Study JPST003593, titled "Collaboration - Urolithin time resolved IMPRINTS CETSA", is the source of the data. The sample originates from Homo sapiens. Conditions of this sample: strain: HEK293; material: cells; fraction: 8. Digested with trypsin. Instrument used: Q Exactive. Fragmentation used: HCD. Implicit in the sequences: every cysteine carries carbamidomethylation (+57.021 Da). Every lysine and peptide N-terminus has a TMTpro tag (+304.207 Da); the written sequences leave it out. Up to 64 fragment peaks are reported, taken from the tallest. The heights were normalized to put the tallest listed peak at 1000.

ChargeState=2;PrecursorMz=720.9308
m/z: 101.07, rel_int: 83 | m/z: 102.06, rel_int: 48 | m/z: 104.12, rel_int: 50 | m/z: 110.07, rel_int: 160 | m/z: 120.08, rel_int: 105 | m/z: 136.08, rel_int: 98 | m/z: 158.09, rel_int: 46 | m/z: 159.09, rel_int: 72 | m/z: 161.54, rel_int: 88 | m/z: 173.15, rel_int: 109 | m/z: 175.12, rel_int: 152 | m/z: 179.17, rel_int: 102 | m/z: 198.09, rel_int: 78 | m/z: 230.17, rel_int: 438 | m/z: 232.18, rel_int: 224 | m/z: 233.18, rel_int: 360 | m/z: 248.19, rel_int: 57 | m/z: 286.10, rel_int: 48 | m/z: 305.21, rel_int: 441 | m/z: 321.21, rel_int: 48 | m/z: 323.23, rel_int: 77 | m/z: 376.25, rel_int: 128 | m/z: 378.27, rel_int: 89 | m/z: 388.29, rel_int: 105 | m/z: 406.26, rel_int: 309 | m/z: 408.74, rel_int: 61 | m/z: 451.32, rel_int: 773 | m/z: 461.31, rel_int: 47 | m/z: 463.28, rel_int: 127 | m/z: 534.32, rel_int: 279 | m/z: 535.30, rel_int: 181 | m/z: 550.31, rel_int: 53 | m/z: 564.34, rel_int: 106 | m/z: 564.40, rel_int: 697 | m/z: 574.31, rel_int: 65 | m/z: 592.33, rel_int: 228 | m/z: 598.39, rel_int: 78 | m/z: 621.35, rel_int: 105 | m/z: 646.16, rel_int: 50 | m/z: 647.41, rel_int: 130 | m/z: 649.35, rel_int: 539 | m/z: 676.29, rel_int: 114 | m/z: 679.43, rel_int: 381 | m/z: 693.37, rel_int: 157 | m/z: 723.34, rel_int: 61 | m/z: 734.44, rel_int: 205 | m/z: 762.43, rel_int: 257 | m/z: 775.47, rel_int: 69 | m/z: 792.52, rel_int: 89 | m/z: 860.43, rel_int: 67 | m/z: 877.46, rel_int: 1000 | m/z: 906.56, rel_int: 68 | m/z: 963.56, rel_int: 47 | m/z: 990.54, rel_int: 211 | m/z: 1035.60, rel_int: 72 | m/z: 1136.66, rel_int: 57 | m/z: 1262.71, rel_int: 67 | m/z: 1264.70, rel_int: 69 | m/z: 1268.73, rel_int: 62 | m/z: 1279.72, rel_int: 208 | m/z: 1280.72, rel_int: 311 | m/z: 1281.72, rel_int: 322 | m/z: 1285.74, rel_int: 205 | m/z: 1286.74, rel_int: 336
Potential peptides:
#1 TENIDIK (confidence 0.99)
PTMs: only the fixed ones
Molecular formula: C51[13C]14H111N11[15N]4O20
Monoisotopic mass: 1439.8481 Da
Precursor mass error: -0.7 ppm
Intensity explained: 48%
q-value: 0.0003
Protein match: Geranylgeranyl pyrophosphate synthase (GGPS1, O95749)
Species: Homo sapiens
Stretches of unproven order: none
Assignments: 102.06 [imm. E]; 305.21 [cleaved tag]; 378.27 [a1]; 406.26 [b1]; 451.32 [y1]; 535.30 [b2]; 564.40 [y2]; 621.35 [a3]; 649.35 [b3]; 679.43 [y3]; 734.44 [a4]; 762.43 [b4]; 792.52 [y4]; 860.43 [b5-NH3]; 877.46 [b5]; 906.56 [y5]; 990.54 [b6]; 1035.60 [y6]